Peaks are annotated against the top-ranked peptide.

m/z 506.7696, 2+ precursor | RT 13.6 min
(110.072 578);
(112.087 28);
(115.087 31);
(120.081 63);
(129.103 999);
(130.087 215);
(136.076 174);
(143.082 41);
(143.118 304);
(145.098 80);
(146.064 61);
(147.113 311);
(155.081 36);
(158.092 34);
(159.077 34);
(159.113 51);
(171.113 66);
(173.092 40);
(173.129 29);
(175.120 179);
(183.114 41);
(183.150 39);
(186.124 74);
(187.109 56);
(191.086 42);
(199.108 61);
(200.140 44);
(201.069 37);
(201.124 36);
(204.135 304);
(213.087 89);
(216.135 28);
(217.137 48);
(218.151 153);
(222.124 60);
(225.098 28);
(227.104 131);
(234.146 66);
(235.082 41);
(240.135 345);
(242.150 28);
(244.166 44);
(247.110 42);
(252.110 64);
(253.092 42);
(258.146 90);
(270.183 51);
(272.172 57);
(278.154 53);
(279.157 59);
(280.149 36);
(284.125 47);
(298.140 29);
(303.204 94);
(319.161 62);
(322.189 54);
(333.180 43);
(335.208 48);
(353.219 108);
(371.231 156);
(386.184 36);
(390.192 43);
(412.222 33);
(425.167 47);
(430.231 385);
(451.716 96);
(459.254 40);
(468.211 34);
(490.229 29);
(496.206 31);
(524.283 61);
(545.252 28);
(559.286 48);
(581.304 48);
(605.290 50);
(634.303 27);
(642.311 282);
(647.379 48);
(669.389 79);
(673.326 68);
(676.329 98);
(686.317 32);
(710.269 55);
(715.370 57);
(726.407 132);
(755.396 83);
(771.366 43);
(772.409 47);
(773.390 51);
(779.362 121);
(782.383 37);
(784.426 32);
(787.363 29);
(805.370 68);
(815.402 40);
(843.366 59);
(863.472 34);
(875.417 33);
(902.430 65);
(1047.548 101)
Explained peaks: 129.103 [y1-H2O+], 430.231 [y4+], 240.135 [b2-H2O+], 147.113 [y1+], 642.311 [y6+], 130.087 [y1-NH3+], 371.231 [b3+], 218.151 [y2+], 353.219 [b3-H2O+], 258.146 [b2+], 755.396 [y7+], 284.125 [internal-PDA], 425.167 [internal-PDPD], 200.140 [y2-H2O+], 333.180 [y3+], 201.124 [y2-NH3+], 412.222 [y4-H2O+], 496.206 [internal-PDPDA]
Shortlist: {"EKIPDPDAK": "99%"}
Chemical formula: C44H73N11O16; Theoretical neutral mass: 1011.5237 Da; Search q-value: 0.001

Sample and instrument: Digestion was done with trypsin. Tandem mass spectra were obtained by HCD.